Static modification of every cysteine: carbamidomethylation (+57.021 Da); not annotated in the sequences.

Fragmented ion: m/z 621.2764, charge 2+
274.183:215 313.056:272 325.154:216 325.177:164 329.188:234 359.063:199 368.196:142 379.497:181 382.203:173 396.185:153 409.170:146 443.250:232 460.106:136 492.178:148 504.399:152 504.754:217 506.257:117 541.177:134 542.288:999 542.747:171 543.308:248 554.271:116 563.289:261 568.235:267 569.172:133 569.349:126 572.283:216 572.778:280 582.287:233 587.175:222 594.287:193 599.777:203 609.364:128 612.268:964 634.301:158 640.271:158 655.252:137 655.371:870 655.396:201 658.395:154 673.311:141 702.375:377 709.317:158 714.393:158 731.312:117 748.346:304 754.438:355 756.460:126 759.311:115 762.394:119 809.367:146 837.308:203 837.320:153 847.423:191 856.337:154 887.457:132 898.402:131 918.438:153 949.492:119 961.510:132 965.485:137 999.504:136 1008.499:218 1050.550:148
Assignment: Y[Phospho]DEVLHMVR (confidence 0.99)
Modifications: phosphorylation on Y1; Molecular formula: C51H81N14O18PS; Error: +5.7 ppm; Source protein: Coatomer subunit alpha (COPA, P53621); Order taken from the database: Y1-D2, M7-R9
What each peak is: y4 at 542.288 | y5 at 655.371 | y6 at 754.438 | b2 at 359.063 | b4 at 587.175 | b6 at 837.320 | a3 at 460.106 | p-H3PO4^2 at 572.283 | p-H2O^2 at 612.268

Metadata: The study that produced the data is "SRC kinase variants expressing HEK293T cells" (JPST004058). Organism of origin: Homo sapiens. The protein sample was treated with trypsin for digestion.